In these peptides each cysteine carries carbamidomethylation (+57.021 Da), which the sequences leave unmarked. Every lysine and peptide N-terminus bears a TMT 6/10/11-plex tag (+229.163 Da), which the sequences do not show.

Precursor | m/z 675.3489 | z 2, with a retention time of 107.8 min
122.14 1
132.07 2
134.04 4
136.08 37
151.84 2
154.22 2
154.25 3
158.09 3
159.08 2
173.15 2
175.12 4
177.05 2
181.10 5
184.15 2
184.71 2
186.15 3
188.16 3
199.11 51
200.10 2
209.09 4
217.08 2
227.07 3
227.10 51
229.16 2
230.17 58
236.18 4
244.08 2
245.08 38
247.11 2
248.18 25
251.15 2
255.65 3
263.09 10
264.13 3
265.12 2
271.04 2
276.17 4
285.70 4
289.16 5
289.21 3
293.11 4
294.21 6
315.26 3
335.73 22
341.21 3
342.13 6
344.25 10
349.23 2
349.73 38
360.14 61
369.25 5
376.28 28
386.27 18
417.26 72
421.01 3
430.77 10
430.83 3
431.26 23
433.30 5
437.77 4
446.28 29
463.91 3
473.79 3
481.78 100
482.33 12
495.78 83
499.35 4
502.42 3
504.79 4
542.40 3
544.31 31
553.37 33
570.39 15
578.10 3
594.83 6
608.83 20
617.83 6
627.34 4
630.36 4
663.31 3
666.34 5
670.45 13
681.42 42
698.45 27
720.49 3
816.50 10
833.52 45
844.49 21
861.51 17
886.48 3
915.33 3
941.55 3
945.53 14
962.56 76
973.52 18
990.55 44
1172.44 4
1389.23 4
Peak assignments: 134.04 is y_1, 263.09 is y_2, 360.14 is y_3, 386.27 is b_1, 499.35 is b_2, 570.39 is b_3, 698.45 is b_4, 349.73 is b_4++, 861.51 is b_5, 431.26 is b_5++, 990.55 is b_6, 495.78 is b_6++, 544.31 is b_7++, 608.83 is b_8++, 245.08 is y_2-H2O, 342.13 is y_3-H2O, 482.33 is b_2-NH3, 553.37 is b_3-NH3, 681.42 is b_4-NH3, 341.21 is b_4-NH3++, 844.49 is b_5-NH3, 542.40 is a_3, 670.45 is a_4, 833.52 is a_5, 962.56 is a_6, 666.34 is precursor-H2O++, 199.11 is internal EP-CO, 200.10 is internal AQ, 209.09 is internal EP-H2O, 227.10 is internal EP, 265.12 is internal YE-CO, 293.11 is internal YE, 136.08 is imm Y, 230.17 is tag ion
Likeliest peptide: RLAQYEPED (confidence 0.99)
Calculated monoisotopic mass: 1348.6826 Da
Intensity explained: 64%
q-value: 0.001
Source protein: Leucine zipper transcription factor-like protein 1 (LZTFL1, Q9NQ48)
Neutral mass: 1348.683 Da

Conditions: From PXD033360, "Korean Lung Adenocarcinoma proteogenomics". The biological source of the sample is Homo sapiens. Proteolysis: trypsin. Setup: Q Exactive, HCD.